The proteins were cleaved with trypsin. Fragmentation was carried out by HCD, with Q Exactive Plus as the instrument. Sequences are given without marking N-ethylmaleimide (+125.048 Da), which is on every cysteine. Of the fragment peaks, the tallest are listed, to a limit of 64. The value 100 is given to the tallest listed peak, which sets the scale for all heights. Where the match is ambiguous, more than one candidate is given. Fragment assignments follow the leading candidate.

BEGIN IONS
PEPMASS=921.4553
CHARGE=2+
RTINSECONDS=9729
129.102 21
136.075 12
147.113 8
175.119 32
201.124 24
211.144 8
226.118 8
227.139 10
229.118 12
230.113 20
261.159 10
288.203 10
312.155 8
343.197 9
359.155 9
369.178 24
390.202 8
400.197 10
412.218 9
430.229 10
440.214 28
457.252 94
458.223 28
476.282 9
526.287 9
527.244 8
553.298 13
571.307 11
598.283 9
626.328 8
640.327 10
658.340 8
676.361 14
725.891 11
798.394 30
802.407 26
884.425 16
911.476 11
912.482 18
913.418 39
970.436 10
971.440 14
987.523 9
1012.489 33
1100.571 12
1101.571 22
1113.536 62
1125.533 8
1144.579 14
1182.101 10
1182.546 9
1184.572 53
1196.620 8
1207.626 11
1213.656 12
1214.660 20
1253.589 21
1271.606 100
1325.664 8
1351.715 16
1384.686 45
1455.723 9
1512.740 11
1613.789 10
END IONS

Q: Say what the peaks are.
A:
175.119	y1
457.252	y4
798.394	y6
913.418	y7
1012.489	y8
1113.536	y9
1184.572	y10
1271.606	y11
1384.686	y12
1455.723	y13
1512.740	y14
1613.789	y15
229.118	b2
458.223	b5
571.307	b6
658.340	b7
1253.589	y11-18
312.155	b3-18
369.178	b4-18
440.214	b5-18
553.298	b6-18
640.327	b7-18
911.476	b10-18
201.124	a2
430.229	a5
211.144	int(IP)
230.113	int(TGA)
343.197	int(TGAL)

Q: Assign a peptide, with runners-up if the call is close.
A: EVTGALSATVDCIPGQR, confident

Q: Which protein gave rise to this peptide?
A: Rhea, isoform B (rhea, Q9VSL8), residues 1202 to 1218; it is shared, with other genes numbering 1.

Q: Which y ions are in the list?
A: y1, y4, y6, y7, y8, y9, y10, y11, y12, y13, y14 and y15.

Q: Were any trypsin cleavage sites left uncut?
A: None were missed.

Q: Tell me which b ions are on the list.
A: b2, b5, b6 and b7.